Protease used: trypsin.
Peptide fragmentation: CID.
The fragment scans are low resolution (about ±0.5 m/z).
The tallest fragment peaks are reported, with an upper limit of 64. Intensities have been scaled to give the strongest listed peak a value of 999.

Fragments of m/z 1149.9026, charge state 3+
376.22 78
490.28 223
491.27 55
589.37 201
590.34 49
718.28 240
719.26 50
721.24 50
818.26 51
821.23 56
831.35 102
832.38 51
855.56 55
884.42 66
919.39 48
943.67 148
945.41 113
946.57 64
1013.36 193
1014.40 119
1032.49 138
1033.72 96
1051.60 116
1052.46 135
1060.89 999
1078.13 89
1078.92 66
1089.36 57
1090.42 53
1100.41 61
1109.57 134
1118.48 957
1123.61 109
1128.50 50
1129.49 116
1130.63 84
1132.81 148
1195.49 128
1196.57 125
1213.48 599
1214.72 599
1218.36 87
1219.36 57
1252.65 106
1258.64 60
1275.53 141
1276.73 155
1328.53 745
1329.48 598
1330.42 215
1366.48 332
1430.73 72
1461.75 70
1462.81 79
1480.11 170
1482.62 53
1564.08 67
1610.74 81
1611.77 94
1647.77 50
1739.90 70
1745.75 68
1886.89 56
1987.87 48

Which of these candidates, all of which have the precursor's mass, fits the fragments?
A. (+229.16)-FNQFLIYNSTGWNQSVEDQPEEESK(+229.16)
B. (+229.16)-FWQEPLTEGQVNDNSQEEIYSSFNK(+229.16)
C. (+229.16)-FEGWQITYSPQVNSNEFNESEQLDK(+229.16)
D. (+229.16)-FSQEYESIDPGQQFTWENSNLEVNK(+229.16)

Candidate D, (+229.16)-FSQEYESIDPGQQFTWENSNLEVNK(+229.16).

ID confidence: almost certain, 99%
Fragment matches:
- y(1), 376.22
- y(2), 490.28
- y(2) isotope, 491.27
- y(3), 589.37
- y(3) isotope, 590.34
- y(4), 718.28
- y(4) isotope, 719.26
- b(4), 721.24
- y(5), 831.35
- y(5) isotope, 832.38
- y(12)^2, 855.56
- b(5), 884.42
- y(13)^2, 919.39
- b(14)^2, 943.67
- y(6), 945.41
- y(6) isotope, 946.57
- b(6), 1013.36
- b(6) isotope, 1014.40
- y(7), 1032.49
- y(16)-H2O^2, 1051.60
- y(16)^2, 1060.89
- b(16)-H2O^2, 1078.13
- b(7), 1100.41
- y(17)^2, 1118.48
- y(8)-H2O, 1128.50
- y(8)-NH3, 1129.49
- y(8)-NH3 isotope, 1130.63
- b(8)-H2O, 1195.49
- b(8), 1213.48
- y(19)^2, 1218.36
- y(9)-NH3, 1258.64
- y(9), 1275.53
- b(9), 1328.53
- b(9) isotope, 1329.48
- y(10), 1461.75
- y(10) isotope, 1462.81
- b(23)^2, 1480.11
- b(11), 1482.62
- b(12), 1610.74
- b(12) isotope, 1611.77